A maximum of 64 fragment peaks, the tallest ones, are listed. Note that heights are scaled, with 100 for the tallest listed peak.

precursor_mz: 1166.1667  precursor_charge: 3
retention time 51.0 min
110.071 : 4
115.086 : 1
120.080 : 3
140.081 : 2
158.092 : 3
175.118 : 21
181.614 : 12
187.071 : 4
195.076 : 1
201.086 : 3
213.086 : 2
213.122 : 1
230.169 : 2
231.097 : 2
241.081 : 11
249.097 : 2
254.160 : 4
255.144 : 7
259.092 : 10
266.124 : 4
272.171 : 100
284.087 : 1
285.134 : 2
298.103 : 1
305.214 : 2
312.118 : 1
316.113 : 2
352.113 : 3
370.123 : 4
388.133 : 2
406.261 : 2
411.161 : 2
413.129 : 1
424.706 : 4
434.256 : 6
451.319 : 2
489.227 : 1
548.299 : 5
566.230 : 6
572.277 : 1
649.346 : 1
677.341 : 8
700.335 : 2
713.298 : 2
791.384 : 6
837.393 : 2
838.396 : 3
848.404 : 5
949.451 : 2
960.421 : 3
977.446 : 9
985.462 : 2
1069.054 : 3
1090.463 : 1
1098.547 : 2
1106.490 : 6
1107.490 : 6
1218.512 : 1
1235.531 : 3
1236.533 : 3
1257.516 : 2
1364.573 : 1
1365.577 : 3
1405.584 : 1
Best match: (+304.21)-ENENGEEEEEEAEFGEEDLFHQQGDPR
Estimated confidence: 99%
Chemical formula: C139[13C]7H211N37[15N]2O61
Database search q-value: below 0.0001
Protein match: Lamin-B2 (LMNB2, Q03252)
Taxon: Homo sapiens
Measured neutral mass: 3495.478 Da
What each peak is:
175.118 → y1
272.171 → y2
572.277 → y5
700.335 → y6
837.393 → y7
434.256 → b1
548.299 → b2
677.341 → b3
791.384 → b4
848.404 → b5
977.446 → b6
1106.490 → b7
1235.531 → b8
1364.573 → b9
158.092 → y1-NH3
254.160 → y2-H2O
255.144 → y2-NH3
960.421 → b6-NH3
1218.512 → b8-NH3
406.261 → a1
649.346 → a3
949.451 → a6
187.071 → GE internal
201.086 → EA internal
213.086 → DP internal
231.097 → EE-CO internal
241.081 → EE-H2O internal
259.092 → EE internal
266.124 → HQ internal
285.134 → FH internal
298.103 → GEE-H2O internal
316.113 → GEE internal
370.123 → EEE-H2O internal
388.133 → EEE internal
110.071 → imm(H)
120.080 → imm(F)
305.214 → intact tag
1107.490 → b7 13C
1236.533 → b8 13C

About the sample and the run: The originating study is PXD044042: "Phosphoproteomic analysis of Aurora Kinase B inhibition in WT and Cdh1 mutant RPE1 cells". Species sampled: Homo sapiens. Recorded for this sample: strain: RPE1; material: cells; tmt mix: wild type and Cdh1 mutant, barasertib and untreated. Enzyme used for proteolysis: trypsin. Spectra from Orbitrap Eclipse, fragmentation method HCD.